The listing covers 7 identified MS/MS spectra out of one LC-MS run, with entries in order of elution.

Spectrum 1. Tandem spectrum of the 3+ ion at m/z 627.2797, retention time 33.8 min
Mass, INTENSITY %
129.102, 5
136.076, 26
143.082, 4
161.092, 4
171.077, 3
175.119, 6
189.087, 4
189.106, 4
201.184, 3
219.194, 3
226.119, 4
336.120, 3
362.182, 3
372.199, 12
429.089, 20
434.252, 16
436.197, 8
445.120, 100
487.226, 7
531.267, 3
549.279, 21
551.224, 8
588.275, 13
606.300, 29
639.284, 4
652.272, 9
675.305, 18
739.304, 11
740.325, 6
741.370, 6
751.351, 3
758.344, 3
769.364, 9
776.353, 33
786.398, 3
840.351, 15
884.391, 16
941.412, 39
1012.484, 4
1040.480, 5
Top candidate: (+304.21)-EDGYDGVTSTDNM(+15.99)R
Confidence in the match: near certain, 99%
Alternative assignments: nothing close
Modifications: an iTRAQ 8-plex tag on the N-terminus and oxidation on M13 | Elemental formula: C68[13C]7H118N21[15N]O32S | Theoretical neutral mass: 1878.8208 Da | Protein match: Transmembrane protein 106B (Tmem106b, Q6AYA5) | Order not fixed by the main ion series: N12-M13
Peak labels:
136.08: immonium Y
161.09: int. TS-28
171.08: int. TS-18
175.12: y1
189.09: int. TS
336.12: int. DGY
372.20: y3-64
434.25: b1
436.20: y3
487.23: y4-64
531.27: b2-18
549.28: b2
551.22: y4
588.28: y5-64
606.30: b3
652.27: y5
675.31: y6-64
739.30: y6
741.37: a4
751.35: b4-18
769.36: b4
776.35: y7-64
840.35: y7
884.39: b5
941.41: b6
1012.48: a7
1040.48: b7

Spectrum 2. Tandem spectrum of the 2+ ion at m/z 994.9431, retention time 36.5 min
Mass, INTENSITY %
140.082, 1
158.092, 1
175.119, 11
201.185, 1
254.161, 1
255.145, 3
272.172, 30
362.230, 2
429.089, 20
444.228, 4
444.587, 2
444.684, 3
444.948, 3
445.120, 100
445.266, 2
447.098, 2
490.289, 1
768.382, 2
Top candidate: (+304.21)-GQYDEM(+15.99)GESVADDPR
Confidence in the match: very likely, 90%
Alternative assignments: nothing close
Modifications: an iTRAQ 8-plex tag on the N-terminus and oxidation on M6 | Elemental formula: C74[13C]7H125N22[15N]O33S | Theoretical neutral mass: 1987.8736 Da | Protein match: Protein piccolo (Pclo, Q9JKS6) | Order not fixed by the main ion series: Y3-D4, E5-D13
Peak labels:
158.09: y1-17
175.12: y1
254.16: y2-18
255.15: y2-17
272.17: y2
362.23: b1
490.29: b2
768.38: b4

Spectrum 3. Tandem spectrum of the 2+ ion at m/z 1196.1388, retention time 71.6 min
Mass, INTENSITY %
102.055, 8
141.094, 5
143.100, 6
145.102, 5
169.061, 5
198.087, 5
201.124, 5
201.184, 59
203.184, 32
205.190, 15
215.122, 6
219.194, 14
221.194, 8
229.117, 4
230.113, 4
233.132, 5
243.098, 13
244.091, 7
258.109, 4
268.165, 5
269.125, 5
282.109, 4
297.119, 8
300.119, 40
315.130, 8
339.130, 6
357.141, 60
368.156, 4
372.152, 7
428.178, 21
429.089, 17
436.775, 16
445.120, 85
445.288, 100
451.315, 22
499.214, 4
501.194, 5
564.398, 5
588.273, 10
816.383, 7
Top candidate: (+42.01)-AEGGAADLDTQRSDIATLLK(+304.21)
Confidence in the match: very likely, 90%
Alternative assignments: nothing close
Modifications: acetylation on the N-terminus and an iTRAQ 8-plex tag on K20 | Elemental formula: C94[13C]7H171N28[15N]O37 | Theoretical neutral mass: 2390.2596 Da | Protein match: Ubiquitin carboxyl-terminal hydrolase 15 (Usp15, Q9R085) | Order not fixed by the main ion series: A1-E2, D7-L18
Peak labels:
102.06: immonium E
243.10: b2
244.09: int. EGG
258.11: int. AAD
282.11: b3-18
300.12: b3
315.13: int. EGGA
339.13: b4-18
357.14: b4
428.18: b5
451.32: y1
499.21: b6
564.40: y2

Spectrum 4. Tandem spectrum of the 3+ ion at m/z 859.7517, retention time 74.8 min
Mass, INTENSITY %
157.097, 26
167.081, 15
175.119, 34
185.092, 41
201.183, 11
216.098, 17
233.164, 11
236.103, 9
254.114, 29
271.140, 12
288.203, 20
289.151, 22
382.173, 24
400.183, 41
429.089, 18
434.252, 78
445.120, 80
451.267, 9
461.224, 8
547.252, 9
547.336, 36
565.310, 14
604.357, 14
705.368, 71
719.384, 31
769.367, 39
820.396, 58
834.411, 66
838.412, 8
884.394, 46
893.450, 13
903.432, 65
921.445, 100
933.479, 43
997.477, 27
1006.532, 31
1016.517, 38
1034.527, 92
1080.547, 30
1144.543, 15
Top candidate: (+304.21)-ELGDDSLPSSQFLDGM(+15.99)NYLR
Confidence in the match: near certain, 99%
Alternative assignments: nothing close
Modifications: an iTRAQ 8-plex tag on the N-terminus and oxidation on M16 | Elemental formula: C104[13C]7H173N28[15N]O39S | Theoretical neutral mass: 2576.2371 Da | Protein match: Ankyrin 2 (Ank2, F1M5N3) | Order not fixed by the main ion series: P8-Q11, G15-M16
Peak labels:
157.10: int. PS-28
167.08: int. PS-18
175.12: y1
185.09: int. PS
216.10: int. SQ
288.20: y2
400.18: int. PSSQ
434.25: b1
451.27: y3
547.25: int. PSSQF
547.34: b2
565.31: y4
604.36: b3
705.37: y6-64
719.38: b4
769.37: y6
820.40: y14-17^2+
834.41: b5
838.41: precursor-64^3+
884.39: y7
893.45: a6
903.43: b6-18
921.45: b6
933.48: y8-64
997.48: y8
1006.53: a7
1016.52: b7-18
1034.53: b7
1080.55: y9-64
1144.54: y9

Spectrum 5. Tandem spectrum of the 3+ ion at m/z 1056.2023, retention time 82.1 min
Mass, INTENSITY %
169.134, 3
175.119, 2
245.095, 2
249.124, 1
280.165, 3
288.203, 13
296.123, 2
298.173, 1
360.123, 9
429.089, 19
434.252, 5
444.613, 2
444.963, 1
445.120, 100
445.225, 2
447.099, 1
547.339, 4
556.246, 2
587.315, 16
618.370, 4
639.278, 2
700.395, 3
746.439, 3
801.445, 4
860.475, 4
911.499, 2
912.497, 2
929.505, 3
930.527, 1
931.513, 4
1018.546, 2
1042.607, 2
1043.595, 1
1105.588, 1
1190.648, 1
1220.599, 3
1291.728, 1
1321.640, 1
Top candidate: (+304.21)-ELAQNASSDTPM(+15.99)DPVTFIQTLPSDLR
Confidence in the match: near certain, 99%
Alternative assignments: nothing close
Modifications: an iTRAQ 8-plex tag on the N-terminus and oxidation on M12 | Elemental formula: C129[13C]7H220N35[15N]O48S | Theoretical neutral mass: 3165.5807 Da | Order not fixed by the main ion series: P11-I18, P22-D24
Peak labels:
175.12: y1
280.17: int. PVT-18
288.20: y2
298.17: int. PVT
360.12: int. PM(+15.99)D
434.25: b1
547.34: b2
556.25: int. PM(+15.99)DPV
587.32: y5
618.37: b3
700.40: y6
746.44: b4
801.45: y7
860.48: b5
911.50: y8-18
912.50: y8-18 13C
929.51: y8
931.51: b6
1018.55: b7
1105.59: b8
1220.60: b9
1321.64: b10

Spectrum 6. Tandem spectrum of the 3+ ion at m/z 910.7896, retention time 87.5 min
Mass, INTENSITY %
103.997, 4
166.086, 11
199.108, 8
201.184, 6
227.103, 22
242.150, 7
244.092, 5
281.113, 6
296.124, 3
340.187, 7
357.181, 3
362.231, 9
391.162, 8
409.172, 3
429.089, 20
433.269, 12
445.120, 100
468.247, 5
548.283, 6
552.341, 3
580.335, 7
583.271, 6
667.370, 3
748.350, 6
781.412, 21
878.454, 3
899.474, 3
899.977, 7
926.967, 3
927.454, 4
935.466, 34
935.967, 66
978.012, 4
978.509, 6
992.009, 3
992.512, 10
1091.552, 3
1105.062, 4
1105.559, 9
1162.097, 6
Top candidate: (+304.21)-GAFSNPESLDLYRDIPELQDF
Confidence in the match: near certain, 99%
Alternative assignments: nothing close
Modifications: an iTRAQ 8-plex tag on the N-terminus | Elemental formula: C116[13C]7H184N29[15N]O40 | Theoretical neutral mass: 2729.3491 Da | Protein match: Acetoacetyl-CoA synthetase (Aacs, Q9JMI1) | Order not fixed by the main ion series: E7-D14, P16-E17
Peak labels:
166.09: y1
281.11: y2
340.19: int. IPE
357.18: int. LQD
362.23: b1
391.16: y3-18
409.17: y3
433.27: b2
468.25: int. PELQ
548.28: int. DLYR
552.34: a3
580.34: b3
583.27: int. PELQD
667.37: b4
748.35: y6
781.41: b5
878.45: b6
935.47: b14^2+
935.97: b14^2+ 13C
992.01: b15^2+
1105.06: b17^2+

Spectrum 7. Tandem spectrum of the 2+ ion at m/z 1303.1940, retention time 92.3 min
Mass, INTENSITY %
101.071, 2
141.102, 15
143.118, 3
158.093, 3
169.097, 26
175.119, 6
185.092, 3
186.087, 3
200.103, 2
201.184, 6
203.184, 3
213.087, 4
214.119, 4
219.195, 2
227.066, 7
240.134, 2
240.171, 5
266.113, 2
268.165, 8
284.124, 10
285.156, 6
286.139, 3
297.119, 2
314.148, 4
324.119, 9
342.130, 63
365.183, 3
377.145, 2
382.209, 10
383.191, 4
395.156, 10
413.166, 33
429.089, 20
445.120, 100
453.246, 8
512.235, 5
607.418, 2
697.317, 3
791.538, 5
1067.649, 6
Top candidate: (+42.01)-SDPAVNAQLDGIISDFEALK(+304.21)R
Confidence in the match: very likely, 90%
Alternative assignments: nothing close
Modifications: acetylation on the N-terminus and an iTRAQ 8-plex tag on K20 | Elemental formula: C107[13C]7H185N30[15N]O38 | Theoretical neutral mass: 2604.3702 Da | Protein match: Septin-9 (Septin9, A6HL12) | Order not fixed by the main ion series: S1-P3, N6-A7, Q8-D15, F16-E17, A18-L19
Peak labels:
101.07: immonium Q
158.09: y1-17
175.12: y1
227.07: b2-18
268.17: int. PAV
284.12: int. DPA
285.16: int. AVN
286.14: int. LDG
314.15: int. NAQ
324.12: b3-18
342.13: b3
382.21: int. PAVN
383.19: int. DPAV
395.16: b4-18
413.17: b4
453.25: int. PAVNA
512.24: b5
607.42: y2
697.32: b7
791.54: y4
1067.65: y6

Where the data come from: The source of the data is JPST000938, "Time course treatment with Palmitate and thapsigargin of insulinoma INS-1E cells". The sample derives from Rattus rattus. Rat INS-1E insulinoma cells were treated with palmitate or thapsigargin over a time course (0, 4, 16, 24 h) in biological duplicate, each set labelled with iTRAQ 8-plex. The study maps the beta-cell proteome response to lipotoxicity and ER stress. Recorded for this sample: material: INS-1E insulinoma cells; strain: INS-1E. The proteins were cleaved with trypsin. Instrument: LTQ Orbitrap Velos (fragmentation by HCD).